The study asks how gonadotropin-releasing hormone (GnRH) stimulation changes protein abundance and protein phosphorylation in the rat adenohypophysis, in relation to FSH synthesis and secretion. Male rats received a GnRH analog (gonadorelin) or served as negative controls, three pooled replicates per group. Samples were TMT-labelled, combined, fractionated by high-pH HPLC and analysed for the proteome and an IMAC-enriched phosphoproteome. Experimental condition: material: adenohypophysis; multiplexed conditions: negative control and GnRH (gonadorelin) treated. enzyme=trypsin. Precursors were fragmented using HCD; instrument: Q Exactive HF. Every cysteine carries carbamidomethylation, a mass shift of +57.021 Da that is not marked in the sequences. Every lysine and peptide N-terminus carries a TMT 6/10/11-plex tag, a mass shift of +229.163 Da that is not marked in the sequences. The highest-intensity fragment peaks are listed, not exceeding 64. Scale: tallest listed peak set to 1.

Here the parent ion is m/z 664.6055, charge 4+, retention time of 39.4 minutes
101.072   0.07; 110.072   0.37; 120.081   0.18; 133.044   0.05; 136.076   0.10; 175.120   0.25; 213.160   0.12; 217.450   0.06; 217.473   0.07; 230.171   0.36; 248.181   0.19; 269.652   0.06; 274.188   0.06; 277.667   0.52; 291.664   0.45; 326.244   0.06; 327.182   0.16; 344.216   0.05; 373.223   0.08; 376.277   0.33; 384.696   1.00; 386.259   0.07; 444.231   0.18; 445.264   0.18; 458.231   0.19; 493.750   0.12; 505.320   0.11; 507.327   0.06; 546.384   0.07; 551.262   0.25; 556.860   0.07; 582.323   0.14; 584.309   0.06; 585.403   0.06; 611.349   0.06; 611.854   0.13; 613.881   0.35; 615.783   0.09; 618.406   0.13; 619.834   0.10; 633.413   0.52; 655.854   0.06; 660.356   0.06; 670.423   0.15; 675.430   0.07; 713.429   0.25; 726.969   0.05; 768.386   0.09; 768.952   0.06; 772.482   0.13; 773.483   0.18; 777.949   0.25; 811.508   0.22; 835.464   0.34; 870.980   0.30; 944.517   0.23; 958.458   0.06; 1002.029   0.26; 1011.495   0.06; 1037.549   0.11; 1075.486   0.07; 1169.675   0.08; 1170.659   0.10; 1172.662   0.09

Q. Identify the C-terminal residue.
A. R = arginine.

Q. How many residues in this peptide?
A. 19 residues in total.

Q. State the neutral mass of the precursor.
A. 2654.393 Da, from (m/z − 1.00728) × 4.

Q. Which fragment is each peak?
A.
- y1, 175.120
- y7, 811.508
- y9²⁺, 633.413
- y10²⁺, 713.429
- y11²⁺, 777.949
- y12²⁺, 835.464
- y13²⁺, 870.980
- y14²⁺, 944.517
- y15²⁺, 1002.029
- y16²⁺, 1037.549
- b1, 344.216
- b2, 445.264
- b3, 582.323
- b3²⁺, 291.664
- b4²⁺, 327.182
- b5, 768.386
- b5²⁺, 384.696
- b6²⁺, 458.231
- b7²⁺, 493.750
- b8²⁺, 551.262
- b9²⁺, 615.783
- y11-H2O²⁺, 768.952
- parent-NH3⁴⁺, 660.356
- H immonium, 110.072
- F immonium, 120.081
- C(cam) immonium, 133.044
- cleaved tag, 230.171

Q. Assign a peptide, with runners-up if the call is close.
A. NTHADFADECPKPELLAIR (secure, 99%)

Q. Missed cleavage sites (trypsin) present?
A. Count: 0.

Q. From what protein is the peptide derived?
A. RAN binding protein 1 (Ranbp1, D4A2G9), residues 139 to 157.